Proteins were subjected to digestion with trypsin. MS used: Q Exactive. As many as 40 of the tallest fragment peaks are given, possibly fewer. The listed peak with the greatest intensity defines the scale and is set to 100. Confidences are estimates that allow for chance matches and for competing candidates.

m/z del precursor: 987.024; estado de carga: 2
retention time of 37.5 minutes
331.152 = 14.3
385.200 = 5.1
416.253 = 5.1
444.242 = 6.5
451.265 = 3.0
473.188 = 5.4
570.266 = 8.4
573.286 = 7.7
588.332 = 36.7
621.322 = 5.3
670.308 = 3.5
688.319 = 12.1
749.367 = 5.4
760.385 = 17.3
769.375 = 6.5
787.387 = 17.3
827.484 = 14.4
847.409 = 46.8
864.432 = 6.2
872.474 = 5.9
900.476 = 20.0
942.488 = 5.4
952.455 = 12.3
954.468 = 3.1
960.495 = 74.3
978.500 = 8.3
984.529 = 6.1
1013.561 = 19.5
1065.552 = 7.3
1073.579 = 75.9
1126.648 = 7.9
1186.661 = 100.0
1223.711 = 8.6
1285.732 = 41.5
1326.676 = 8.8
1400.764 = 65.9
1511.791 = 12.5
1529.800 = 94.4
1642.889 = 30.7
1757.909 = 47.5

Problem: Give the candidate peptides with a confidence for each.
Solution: SKDIEDVLILSGDHLYR
Estimated probability: 0.99

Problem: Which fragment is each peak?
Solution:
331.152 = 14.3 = unknown
385.200 = 5.1 = unknown
416.253 = 5.1 = a4
444.242 = 6.5 = b4
451.265 = 3.0 = y3
473.188 = 5.4 = internal DIED
570.266 = 8.4 = unknown
573.286 = 7.7 = b5
588.332 = 36.7 = y4
621.322 = 5.3 = unknown
670.308 = 3.5 = b6-H2O
688.319 = 12.1 = b6
749.367 = 5.4 = unknown
760.385 = 17.3 = y6
769.375 = 6.5 = b7-H2O
787.387 = 17.3 = b7
827.484 = 14.4 = unknown
847.409 = 46.8 = y7
864.432 = 6.2 = unknown
872.474 = 5.9 = a8
900.476 = 20.0 = b8
942.488 = 5.4 = y8-H2O
952.455 = 12.3 = unknown
954.468 = 3.1 = unknown
960.495 = 74.3 = y8
978.500 = 8.3 = p-NH3^2+
984.529 = 6.1 = unknown
1013.561 = 19.5 = b9
1065.552 = 7.3 = unknown
1073.579 = 75.9 = y9
1126.648 = 7.9 = b10
1186.661 = 100.0 = y10
1223.711 = 8.6 = unknown
1285.732 = 41.5 = y11
1326.676 = 8.8 = unknown
1400.764 = 65.9 = y12
1511.791 = 12.5 = y13-H2O
1529.800 = 94.4 = y13
1642.889 = 30.7 = y14
1757.909 = 47.5 = y15

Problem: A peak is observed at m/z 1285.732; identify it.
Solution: The signal at m/z 1285.732 corresponds to y11, namely the last 11 residues (VLILSGDHLYR), charge 1+.

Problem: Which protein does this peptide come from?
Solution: Glucose-1-phosphate adenylyltransferase large subunit 1, chloroplastic (ADG2, P55229), residues 206 to 222; the same sequence is also encoded elsewhere (other genes: 3).

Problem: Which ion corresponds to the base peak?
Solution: Peak m/z 1186.661 -> y10: the last 10 residues (LILSGDHLYR), charge 1+.